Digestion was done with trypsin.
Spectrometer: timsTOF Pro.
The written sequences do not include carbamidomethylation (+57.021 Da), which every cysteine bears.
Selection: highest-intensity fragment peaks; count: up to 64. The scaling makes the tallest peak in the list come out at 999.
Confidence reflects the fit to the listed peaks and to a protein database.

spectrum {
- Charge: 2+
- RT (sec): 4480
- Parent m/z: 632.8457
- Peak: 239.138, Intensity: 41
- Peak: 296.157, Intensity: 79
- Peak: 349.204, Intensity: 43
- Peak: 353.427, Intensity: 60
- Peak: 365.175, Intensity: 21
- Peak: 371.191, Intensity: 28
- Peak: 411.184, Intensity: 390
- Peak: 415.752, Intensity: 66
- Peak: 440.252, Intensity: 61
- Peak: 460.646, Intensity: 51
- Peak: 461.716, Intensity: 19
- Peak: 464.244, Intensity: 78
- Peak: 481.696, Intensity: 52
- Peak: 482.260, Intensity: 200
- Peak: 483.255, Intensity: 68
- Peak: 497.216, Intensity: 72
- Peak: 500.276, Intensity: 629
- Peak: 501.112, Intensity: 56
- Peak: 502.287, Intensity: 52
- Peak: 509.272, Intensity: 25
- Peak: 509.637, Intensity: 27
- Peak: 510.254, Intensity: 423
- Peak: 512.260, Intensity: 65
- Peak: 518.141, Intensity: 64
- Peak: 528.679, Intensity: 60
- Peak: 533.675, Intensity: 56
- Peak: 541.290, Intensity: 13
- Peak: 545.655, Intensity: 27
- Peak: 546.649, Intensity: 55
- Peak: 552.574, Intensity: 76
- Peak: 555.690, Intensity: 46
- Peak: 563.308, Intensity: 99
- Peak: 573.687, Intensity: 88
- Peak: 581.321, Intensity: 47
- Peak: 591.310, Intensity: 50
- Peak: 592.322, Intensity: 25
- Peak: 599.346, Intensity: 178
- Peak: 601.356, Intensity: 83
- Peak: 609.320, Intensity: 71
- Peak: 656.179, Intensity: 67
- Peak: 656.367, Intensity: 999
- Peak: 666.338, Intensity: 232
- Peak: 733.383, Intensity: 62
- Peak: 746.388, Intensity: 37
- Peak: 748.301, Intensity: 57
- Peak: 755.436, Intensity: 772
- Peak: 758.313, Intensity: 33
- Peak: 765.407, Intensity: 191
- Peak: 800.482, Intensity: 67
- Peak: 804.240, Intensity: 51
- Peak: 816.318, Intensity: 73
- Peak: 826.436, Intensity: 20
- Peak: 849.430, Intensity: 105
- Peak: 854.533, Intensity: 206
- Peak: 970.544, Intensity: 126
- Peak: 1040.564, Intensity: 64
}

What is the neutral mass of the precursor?
Neutral mass: 1263.677 Da; formula: (m/z − 1.00728) × 2.

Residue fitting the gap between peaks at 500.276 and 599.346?
The distance between the peaks is 99.070, which fits the residue mass of valine (V), 99.068.

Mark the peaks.
296.16 -> b3, 371.19 -> int. DVVG, 411.18 -> b4, 482.26 -> a5, 483.26 -> y4-NH3, 500.28 -> y4, 510.25 -> b5, 581.32 -> a6, 591.31 -> b6-H2O, 599.35 -> y5, 609.32 -> b6, 656.37 -> y6, 666.34 -> b7, 755.44 -> y7, 765.41 -> b8, 1040.56 -> y10

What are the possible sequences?
[-17.0265]-QLADVVGVPVER
Assignment confidence: confident, 99%

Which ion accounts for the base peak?
m/z 656.367, ion y6, the last 6 residues (GVPVER), charge 1+.

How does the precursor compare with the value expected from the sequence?
The m/z calculates to 632.8484, so the error is -4.3 ppm.

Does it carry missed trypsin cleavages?
None were missed.

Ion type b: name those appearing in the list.
b3, b4, b5, b6, b7 and b8.